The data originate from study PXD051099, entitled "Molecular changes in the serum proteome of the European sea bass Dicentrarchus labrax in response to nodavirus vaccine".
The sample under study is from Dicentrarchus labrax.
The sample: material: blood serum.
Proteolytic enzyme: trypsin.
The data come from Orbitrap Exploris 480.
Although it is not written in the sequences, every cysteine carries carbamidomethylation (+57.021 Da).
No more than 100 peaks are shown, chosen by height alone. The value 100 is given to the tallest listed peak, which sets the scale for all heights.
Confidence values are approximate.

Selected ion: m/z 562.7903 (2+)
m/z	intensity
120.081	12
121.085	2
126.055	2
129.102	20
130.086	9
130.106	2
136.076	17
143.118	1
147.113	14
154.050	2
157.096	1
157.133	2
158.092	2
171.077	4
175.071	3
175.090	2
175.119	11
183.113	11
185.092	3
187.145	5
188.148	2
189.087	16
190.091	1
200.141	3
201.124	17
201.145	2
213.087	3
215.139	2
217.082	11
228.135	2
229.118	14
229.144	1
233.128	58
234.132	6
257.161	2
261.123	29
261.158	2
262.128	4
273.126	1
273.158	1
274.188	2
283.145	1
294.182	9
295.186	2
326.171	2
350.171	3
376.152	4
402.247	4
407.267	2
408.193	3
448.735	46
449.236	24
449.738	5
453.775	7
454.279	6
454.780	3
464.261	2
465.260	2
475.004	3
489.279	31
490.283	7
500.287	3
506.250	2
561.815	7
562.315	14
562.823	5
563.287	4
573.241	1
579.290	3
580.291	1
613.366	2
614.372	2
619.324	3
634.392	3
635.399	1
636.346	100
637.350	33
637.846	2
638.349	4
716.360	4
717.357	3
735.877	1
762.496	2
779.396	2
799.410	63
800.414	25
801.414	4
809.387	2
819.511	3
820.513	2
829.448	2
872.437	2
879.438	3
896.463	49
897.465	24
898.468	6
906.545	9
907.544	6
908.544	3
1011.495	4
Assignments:
- y1 +R, 175.119
- y2 +V, 274.188
- y3 +Q, 402.247
- y4 +S, 489.279
- y5 +F, 636.346
- y6 +Y, 799.410
- y7 +P, 896.463
- y7++, 448.735
- y8 +D, 1011.495
- y8++, 506.250
- b2 +LD, 229.118
- b3 +P, 326.171
- y1-NH3, 158.092
- y2-NH3, 257.161
- y5-NH3, 619.324
- y7-NH3, 879.438
- a2, 201.124
- internal DP-CO, 185.092
- internal QV-CO, 200.141
- internal DP, 213.087
- internal QV, 228.135
- internal PY-CO, 233.128
- internal PY, 261.123
- internal DPY, 376.152
- internal PYF, 408.193
- Imm-F, 120.081
- Imm-Y, 136.076
- Imm-F M+1, 121.085
- internal PY-CO M+1, 234.132
- internal PY M+1, 262.128
- y7++ M+1, 449.236
- y7++ M+2, 449.738
- y4 M+1, 490.283
- y5 M+1, 637.350
- y5 M+2, 638.349
- y6 M+1, 800.414
- y6 M+2, 801.414
- y7 M+1, 897.465
- y7 M+2, 898.468
Match: LDPYFSQVR - almost certain, 99%
Modifications: none | Molecular formula: C52H77N13O15 | Monoisotopic mass: 1123.5662 Da | Precursor error: -0.1 ppm | Protein: Apolipoprotein Ea (apoea, A0A8C4E134) | Position in protein: 185-193 | Residues the ladder does not order: none